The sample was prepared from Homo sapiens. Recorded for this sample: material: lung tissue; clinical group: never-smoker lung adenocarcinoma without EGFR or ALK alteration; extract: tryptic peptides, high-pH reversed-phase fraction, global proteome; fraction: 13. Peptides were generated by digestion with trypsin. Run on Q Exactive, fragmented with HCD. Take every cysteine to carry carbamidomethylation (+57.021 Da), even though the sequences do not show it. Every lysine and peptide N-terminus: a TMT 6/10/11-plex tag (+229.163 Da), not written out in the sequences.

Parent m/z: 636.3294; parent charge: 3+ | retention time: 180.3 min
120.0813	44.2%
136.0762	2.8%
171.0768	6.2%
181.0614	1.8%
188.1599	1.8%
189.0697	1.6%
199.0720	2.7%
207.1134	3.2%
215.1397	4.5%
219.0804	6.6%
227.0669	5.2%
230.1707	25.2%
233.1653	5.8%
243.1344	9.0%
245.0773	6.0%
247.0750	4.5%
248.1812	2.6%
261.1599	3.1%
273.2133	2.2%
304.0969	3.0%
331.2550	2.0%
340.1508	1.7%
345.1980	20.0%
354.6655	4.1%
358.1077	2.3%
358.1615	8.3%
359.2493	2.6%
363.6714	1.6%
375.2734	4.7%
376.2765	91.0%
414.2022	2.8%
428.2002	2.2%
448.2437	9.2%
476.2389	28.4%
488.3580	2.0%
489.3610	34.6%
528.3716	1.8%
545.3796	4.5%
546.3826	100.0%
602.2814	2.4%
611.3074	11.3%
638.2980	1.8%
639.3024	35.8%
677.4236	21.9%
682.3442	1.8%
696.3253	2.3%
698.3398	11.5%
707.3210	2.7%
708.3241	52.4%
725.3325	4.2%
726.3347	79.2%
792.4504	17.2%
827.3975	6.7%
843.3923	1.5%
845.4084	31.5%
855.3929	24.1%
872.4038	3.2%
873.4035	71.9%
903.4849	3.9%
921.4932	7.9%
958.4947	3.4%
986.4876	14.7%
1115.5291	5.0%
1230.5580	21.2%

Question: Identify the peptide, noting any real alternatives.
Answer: DMYSFLEDMGLK [0.99]

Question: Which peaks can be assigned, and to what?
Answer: y3 = 546.38, y1 = 376.28, b4 = 726.33, b5 = 873.40, b4-H2O = 708.32, F immonium = 120.08, b3 = 639.30, y2 = 489.36, a5 = 845.41, b2 = 476.24, tag ion = 230.17, b5-H2O = 855.39, y4 = 677.42, b8 = 1230.56, b1 = 345.20, y5 = 792.45, b6 = 986.49, a4 = 698.34, a3 = 611.31, a2 = 448.24, int(LE) = 243.13, int(LED) = 358.16, y6 = 921.49, int(DM-CO) = 219.08, int(ED) = 245.08, int(FL-CO) = 233.17, int(ED-H2O) = 227.07, b7 = 1115.53, int(LE-CO) = 215.14, int(DM) = 247.08, y6-H2O = 903.48, a6 = 958.49, int(FL) = 261.16, int(DMG) = 304.10, Y immonium = 136.08, y1-NH3 = 359.25, y3-H2O = 528.37, int(LED-H2O) = 340.15, int(MG) = 189.07

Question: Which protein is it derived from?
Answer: Alpha-2-macroglobulin (A2M, P01023), residues 665 to 676.